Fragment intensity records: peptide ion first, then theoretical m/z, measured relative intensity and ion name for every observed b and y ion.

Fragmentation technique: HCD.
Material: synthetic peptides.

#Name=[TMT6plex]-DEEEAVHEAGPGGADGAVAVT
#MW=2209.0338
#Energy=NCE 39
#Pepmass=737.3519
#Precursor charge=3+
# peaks
1. 110.071; 0.61 <Imm-H>
2. 120.066; 0.09 <y1>
3. 219.134; 0.12 <y2>
4. 345.197; 0.69 <b1>
5. 474.240; 0.12 <b2>
6. 520.248; 0.39 <b7 2+>
7. 584.770; 0.62 <b8 2+>
8. 603.282; 0.13 <b3>
9. 620.288; 0.34 <b9 2+>
10. 648.799; 1.00 <b10 2+>
11. 697.325; 0.13 <b11 2+>
12. 725.836; 0.36 <b12 2+>
13. 732.325; 0.22 <b4>
14. 754.347; 0.94 <b13 2+>
15. 789.865; 0.28 <b14 2+>
16. 803.362; 0.44 <b5>
17. 847.379; 0.28 <b15 2+>
18. 875.890; 0.73 <b16 2+>
19. 902.430; 0.67 <b6>
20. 911.408; 0.36 <b17 2+>
21. 1039.489; 0.20 <b7>
22. 1168.532; 0.16 <b8>
23. 1239.569; 0.13 <b9>
24. 1296.591; 0.11 <b10>

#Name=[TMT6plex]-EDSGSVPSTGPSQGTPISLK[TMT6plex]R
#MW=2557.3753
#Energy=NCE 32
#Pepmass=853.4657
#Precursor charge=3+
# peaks
1. 175.119; 0.14 <y1>
2. 266.692; 0.02 <y2 2+>
3. 323.234; 0.02 <y3 2+>
4. 359.213; 0.11 <b1>
5. 366.750; 0.04 <y4 2+>
6. 471.819; 0.26 <y6 2+>
7. 474.240; 0.39 <b2>
8. 522.342; 0.04 <y7 2+>
9. 532.377; 0.02 <y2>
10. 550.853; 0.09 <y8 2+>
11. 561.272; 0.06 <b3>
12. 614.882; 0.06 <y9 2+>
13. 618.293; 0.04 <b4>
14. 705.325; 0.34 <b5>
15. 706.925; 0.25 <y11 2+>
16. 732.493; 0.05 <y4>
17. 735.435; 0.29 <y12 2+>
18. 785.959; 0.13 <y13 2+>
19. 804.394; 1.00 <b6>
20. 829.475; 0.04 <y14 2+>
21. 845.577; 0.02 <y5>
22. 878.002; 0.83 <y15 2+>
23. 927.536; 0.08 <y16 2+>
24. 942.630; 0.35 <y6>
25. 988.478; 0.09 <b8>
26. 999.563; 0.03 <y18 2+>
27. 1043.079; 0.15 <y19 2+>
28. 1089.526; 0.07 <b9>
29. 1100.699; 0.13 <y8>
30. 1146.548; 0.10 <b10>
31. 1192.639; 0.08 <b20 2+>
32. 1228.757; 0.03 <y9>
33. 1412.842; 0.03 <y11>
34. 1469.864; 0.02 <y12>

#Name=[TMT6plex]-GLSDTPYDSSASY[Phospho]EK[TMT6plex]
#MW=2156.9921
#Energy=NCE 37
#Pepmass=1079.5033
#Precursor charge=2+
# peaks
1. 287.192; 0.22 <b1>
2. 376.276; 0.35 <y1>
3. 400.276; 0.20 <b2>
4. 487.308; 0.14 <b3>
5. 505.318; 0.15 <y2>
6. 602.335; 1.00 <b4>
7. 703.382; 0.27 <b5>
8. 748.348; 0.06 <y3>
9. 835.380; 0.12 <y4>
10. 906.417; 0.06 <y5>
11. 963.498; 0.04 <b7>
12. 993.449; 0.05 <y6>
13. 1078.525; 0.20 <b8>
14. 1080.481; 0.37 <y7>
15. 1165.557; 0.03 <b9>
16. 1195.508; 0.04 <y8>
17. 1252.589; 0.02 <b10>
18. 1323.627; 0.02 <b11>
19. 1410.659; 0.02 <b12>
20. 1455.624; 0.07 <y10>
21. 1556.672; 0.04 <y11>

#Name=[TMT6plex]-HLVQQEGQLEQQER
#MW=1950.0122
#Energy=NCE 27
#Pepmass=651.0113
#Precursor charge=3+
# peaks
1. 175.119; 0.11 <y1>
2. 240.660; 0.03 <b2 2+>
3. 280.643; 0.02 <y4 2+>
4. 290.194; 0.10 <b3 2+>
5. 304.162; 0.13 <y2>
6. 345.164; 0.02 <y5 2+>
7. 354.224; 0.57 <b4 2+>
8. 367.229; 0.16 <b1>
9. 401.706; 0.09 <y6 2+>
10. 418.253; 0.69 <b5 2+>
11. 432.220; 0.21 <y3>
12. 465.736; 0.04 <y7 2+>
13. 480.313; 0.38 <b2>
14. 482.774; 0.87 <b6 2+>
15. 494.246; 0.06 <y8 2+>
16. 511.285; 0.37 <b7 2+>
17. 558.768; 0.03 <y9 2+>
18. 560.279; 0.46 <y4>
19. 575.314; 0.88 <b8 2+>
20. 579.382; 1.00 <b3>
21. 622.797; 0.06 <y10 2+>
22. 631.856; 0.30 <b9 2+>
23. 686.826; 0.07 <y11 2+>
24. 689.321; 0.95 <y5>
25. 696.378; 0.15 <b10 2+>
26. 707.440; 0.59 <b4>
27. 760.407; 0.06 <b11 2+>
28. 802.405; 0.78 <y6>
29. 824.436; 0.04 <b12 2+>
30. 835.499; 0.18 <b5>
31. 888.958; 0.03 <b13 2+>
32. 930.464; 0.19 <y7>
33. 964.541; 0.18 <b6>
34. 987.485; 0.90 <y8>
35. 1021.563; 0.13 <b7>
36. 1116.528; 0.35 <y9>
37. 1149.621; 0.08 <b8>
38. 1244.587; 0.19 <y10>
39. 1262.705; 0.02 <b9>
40. 1372.645; 0.02 <y11>
41. 1391.748; 0.02 <b10>

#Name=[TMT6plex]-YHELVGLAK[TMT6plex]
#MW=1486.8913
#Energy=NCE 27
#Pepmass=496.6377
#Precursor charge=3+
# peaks
1. 280.702; 0.01 <y3 2+>
2. 358.747; 0.02 <y5 2+>
3. 376.276; 0.22 <y1>
4. 386.713; 1.00 <b4 2+>
5. 436.247; 0.39 <b5 2+>
6. 447.313; 0.54 <y2>
7. 464.758; 0.58 <b6 2+>
8. 521.300; 0.15 <b7 2+>
9. 556.819; 0.06 <b8 2+>
10. 560.397; 0.15 <y3>
11. 617.418; 0.74 <y4>
12. 716.487; 0.25 <y5>
13. 772.419; 0.09 <b4>
14. 928.509; 0.02 <b6>

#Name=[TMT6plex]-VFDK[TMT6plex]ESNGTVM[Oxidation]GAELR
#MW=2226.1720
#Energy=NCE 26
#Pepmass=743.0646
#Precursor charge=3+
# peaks
1. 288.203; 1.00 <y2>
2. 591.334; 0.50 <b3>
3. 818.930; 0.50 <y13 2+>
4. 970.495; 1.00 <b14 2+>

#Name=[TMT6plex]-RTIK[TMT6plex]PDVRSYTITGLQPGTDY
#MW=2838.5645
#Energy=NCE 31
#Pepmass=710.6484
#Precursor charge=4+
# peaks
1. 182.081; 0.11 <y1>
2. 297.108; 0.15 <y2>
3. 398.156; 0.03 <y3>
4. 455.177; 0.01 <y4>
5. 479.334; 0.02 <b4 2+>
6. 552.230; 0.66 <y5>
7. 585.374; 0.26 <b6 2+>
8. 630.384; 0.02 <b12 3+>
9. 664.067; 0.05 <b13 3+>
10. 683.074; 0.27 <b14 3+>
11. 720.768; 0.40 <b15 3+>
12. 763.455; 1.00 <b16 3+>
13. 814.813; 0.03 <b18 3+>
14. 886.837; 0.03 <b20 3+>
15. 945.072; 0.01 <b12 2+>
16. 1024.107; 0.08 <b14 2+>
17. 1080.649; 0.11 <b15 2+>
18. 1144.678; 0.03 <b16 2+>
19. 1169.741; 0.01 <b6>